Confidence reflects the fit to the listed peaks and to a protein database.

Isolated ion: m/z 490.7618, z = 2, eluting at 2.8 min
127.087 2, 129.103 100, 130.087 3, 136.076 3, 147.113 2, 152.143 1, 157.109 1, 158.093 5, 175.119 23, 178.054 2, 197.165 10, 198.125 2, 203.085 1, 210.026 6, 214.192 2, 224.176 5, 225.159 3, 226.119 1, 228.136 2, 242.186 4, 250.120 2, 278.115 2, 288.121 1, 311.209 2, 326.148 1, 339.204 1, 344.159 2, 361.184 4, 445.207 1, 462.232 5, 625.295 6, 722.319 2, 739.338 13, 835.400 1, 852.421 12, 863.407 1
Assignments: 175.119 = y1, 361.184 = y3, 462.232 = y4, 625.295 = y5, 739.338 = y6, 852.421 = y7, 242.186 = b2, 157.109 = y1-H2O, 158.093 = y1-NH3, 344.159 = y3-NH3, 445.207 = y4-NH3, 835.400 = y7-NH3, 224.176 = b2-H2O, 225.159 = b2-NH3, 339.204 = b3-NH3, 214.192 = a2, 288.121 = internal TGE, 136.076 = imm Y
Leading candidate: KLNYTGER
Confidence: 99%
PTMs: none | Theoretical neutral mass: 979.5087 Da | Mass error: +0.4 ppm | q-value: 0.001 | Source protein: Transaldolase (tal, A0ABT7PWQ9) | Location: 261-268 | Measured neutral mass: 979.509 Da | Order taken from the database: G6-E7

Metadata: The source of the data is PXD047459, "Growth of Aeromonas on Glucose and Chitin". The study's record names Aeromonas bestiarum and Aeromonas rivuli. Sample details: strain: DSM 13956; material: culture supernatant (secretome); medium: M9 minimal medium with amorphous chitin 0.5 g/L. Protease used: trypsin. The instrument in this experiment was Q Exactive HF; ions were fragmented by HCD.